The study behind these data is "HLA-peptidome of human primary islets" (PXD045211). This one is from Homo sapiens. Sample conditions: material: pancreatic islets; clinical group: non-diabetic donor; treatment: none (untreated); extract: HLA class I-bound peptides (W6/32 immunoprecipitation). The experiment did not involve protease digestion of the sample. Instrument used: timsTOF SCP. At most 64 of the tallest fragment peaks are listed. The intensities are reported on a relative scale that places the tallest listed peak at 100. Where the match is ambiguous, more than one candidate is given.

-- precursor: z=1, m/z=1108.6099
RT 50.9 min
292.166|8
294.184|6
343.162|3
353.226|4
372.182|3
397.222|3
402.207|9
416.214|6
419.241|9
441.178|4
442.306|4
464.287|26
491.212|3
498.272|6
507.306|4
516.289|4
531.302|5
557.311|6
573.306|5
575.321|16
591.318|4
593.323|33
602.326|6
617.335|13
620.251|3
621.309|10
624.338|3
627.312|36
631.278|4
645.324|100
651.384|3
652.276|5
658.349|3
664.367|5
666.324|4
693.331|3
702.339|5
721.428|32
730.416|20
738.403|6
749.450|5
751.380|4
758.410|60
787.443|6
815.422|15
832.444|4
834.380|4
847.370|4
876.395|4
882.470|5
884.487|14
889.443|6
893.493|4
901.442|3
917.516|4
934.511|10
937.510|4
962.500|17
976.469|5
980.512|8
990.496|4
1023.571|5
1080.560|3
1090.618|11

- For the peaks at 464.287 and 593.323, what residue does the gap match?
  The step is 129.036; glutamate (E) has residue mass 129.043 and matches it.

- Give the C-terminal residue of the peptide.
  Residue: lysine (K).

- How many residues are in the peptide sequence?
  The peptide has 9 residues.

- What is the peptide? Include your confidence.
  (-17.03)-QLYKELGFK
How sure: 99%
Also possible: n/a

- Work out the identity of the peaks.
  internal YK at 292.166 | y2 at 294.184 | y4 at 464.287 | b4-H2O at 498.272 | b4 at 516.289 | y5-H2O at 575.321 | y5 at 593.323 | a5 at 617.335 | b5-H2O at 627.312 | b5 at 645.324 | y6 at 721.428 | a6 at 730.416 | b6 at 758.410 | a7 at 787.443 | b7 at 815.422 | y7 at 884.487 | a8 at 934.511 | b8 at 962.500

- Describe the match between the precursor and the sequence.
  Theory gives m/z 1108.6037; the error is then +5.6 ppm.

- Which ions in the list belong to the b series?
  b4, b5, b6, b7 and b8.

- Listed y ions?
  y2, y4, y5, y6 and y7.

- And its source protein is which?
  Prostamide/prostaglandin F synthase (PRXL2B, Q8TBF2), residues 98 to 106.